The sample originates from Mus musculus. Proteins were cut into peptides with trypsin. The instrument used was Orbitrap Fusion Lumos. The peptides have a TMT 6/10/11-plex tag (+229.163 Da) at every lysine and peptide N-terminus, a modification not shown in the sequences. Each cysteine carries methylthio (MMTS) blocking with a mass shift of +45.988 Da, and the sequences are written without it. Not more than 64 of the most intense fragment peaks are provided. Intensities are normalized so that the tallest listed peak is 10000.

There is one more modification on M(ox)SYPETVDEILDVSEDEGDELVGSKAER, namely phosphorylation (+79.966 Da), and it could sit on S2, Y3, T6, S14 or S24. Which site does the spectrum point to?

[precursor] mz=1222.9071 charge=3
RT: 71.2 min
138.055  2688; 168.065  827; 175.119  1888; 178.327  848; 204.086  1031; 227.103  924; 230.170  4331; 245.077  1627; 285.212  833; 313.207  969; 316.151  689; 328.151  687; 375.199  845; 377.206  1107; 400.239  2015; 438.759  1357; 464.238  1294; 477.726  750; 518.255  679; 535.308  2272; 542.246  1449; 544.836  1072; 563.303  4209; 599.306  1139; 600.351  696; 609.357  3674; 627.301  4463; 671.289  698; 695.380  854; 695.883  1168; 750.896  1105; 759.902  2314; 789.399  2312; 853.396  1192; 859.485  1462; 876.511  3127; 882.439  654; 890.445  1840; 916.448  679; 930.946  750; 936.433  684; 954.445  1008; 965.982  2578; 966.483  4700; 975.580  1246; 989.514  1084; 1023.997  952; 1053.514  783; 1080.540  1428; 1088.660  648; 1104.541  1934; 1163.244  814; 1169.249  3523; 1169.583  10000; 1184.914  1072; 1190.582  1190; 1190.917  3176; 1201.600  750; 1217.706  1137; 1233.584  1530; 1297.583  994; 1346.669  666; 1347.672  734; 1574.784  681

Modified at S14: M(ox)SYPETVDEILDVS(ph)EDEGDELVGSKAER. Putting the modification on S14 matches b6 at 954.445, b7 at 1053.514 and b9 at 1297.583; putting it on T6 does not. Checked against y9(2+) at 609.357, y12(2+) at 759.902 and y6 at 876.511: S14 fits, no fit for S24. On the basis of b3 at 627.301, b5 at 853.396 and b6 at 954.445, the site that fits is S14, not Y3.

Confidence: 99%
What each peak is:
175.119: y1
375.199: y3
876.511: y6
438.759: y6(2+)
975.580: y7
1088.660: y8
544.836: y8(2+)
1217.706: y9
609.357: y9(2+)
695.380: y11(2+)
759.902: y12(2+)
377.206: b1
464.238: b2
627.301: b3
853.396: b5
954.445: b6
1053.514: b7
1297.583: b9
859.485: y6-NH3
600.351: y9-H2O(2+)
750.896: y12-H2O(2+)
916.448: y15-H3PO4(2+)
965.982: y16-H3PO4(2+)
400.239: b2-CH4SO
563.303: b3-CH4SO
789.399: b5-CH4SO
890.445: b6-CH4SO
936.433: b6-H2O
989.514: b7-CH4SO
1104.541: b8-CH4SO
1233.584: b9-CH4SO
1346.669: b10-CH4SO
1574.784: b12-CH4SO
599.306: a3
316.151: TVD internal
328.151: PET internal
542.246: PETVD internal
671.289: PETVDE internal
230.170: tag ion
695.883: y11(2+)+i
966.483: y16-H3PO4(2+)+i
1347.672: b10-CH4SO+i